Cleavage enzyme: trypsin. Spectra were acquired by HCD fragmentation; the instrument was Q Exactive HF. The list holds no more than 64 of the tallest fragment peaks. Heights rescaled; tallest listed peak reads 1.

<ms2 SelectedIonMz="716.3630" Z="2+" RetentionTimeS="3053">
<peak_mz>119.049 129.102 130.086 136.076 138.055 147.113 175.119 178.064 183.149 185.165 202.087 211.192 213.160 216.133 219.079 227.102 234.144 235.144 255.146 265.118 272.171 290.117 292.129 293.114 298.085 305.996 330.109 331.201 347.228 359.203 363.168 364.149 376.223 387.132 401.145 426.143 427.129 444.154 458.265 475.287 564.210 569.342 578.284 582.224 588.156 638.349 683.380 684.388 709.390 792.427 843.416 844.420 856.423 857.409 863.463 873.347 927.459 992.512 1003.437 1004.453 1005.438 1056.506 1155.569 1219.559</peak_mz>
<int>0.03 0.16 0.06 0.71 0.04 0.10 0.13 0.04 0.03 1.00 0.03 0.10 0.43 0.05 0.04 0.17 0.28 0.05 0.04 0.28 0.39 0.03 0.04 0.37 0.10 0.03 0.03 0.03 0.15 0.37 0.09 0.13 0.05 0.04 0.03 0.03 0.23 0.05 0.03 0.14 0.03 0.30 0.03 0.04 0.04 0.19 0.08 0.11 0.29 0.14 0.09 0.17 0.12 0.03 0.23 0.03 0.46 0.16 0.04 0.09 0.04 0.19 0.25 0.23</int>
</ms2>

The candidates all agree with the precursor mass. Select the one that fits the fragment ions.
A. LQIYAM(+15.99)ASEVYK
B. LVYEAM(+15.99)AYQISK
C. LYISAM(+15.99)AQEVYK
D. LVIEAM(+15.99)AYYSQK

Candidate B, LVYEAM(+15.99)AYQISK. Totals of matched b and y ions: 1 for A, 12 for B, 3 for C and 3 for D.

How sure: 99%
Explained peaks:
mz,ion
129.102,y1-H2O
130.086,y1-NH3
136.076,immonium Y
147.113,y1
185.165,a2
213.160,b2
216.133,y2-H2O
219.079,int(AM(+15.99))
234.144,y2
265.118,int(YE-CO)
290.117,int(AM(+15.99)A)
292.129,int(YQ)
293.114,int(YE)
347.228,y3
363.168,int(AYQ)
364.149,int(YEA)
376.223,b3
458.265,y4-NH3
475.287,y4
638.349,y5
709.390,y6
792.427,y7-CH4SO
856.423,y7
863.463,y8-CH4SO
927.459,y8
1056.506,y9
1155.569,y10-CH4SO
1219.559,y10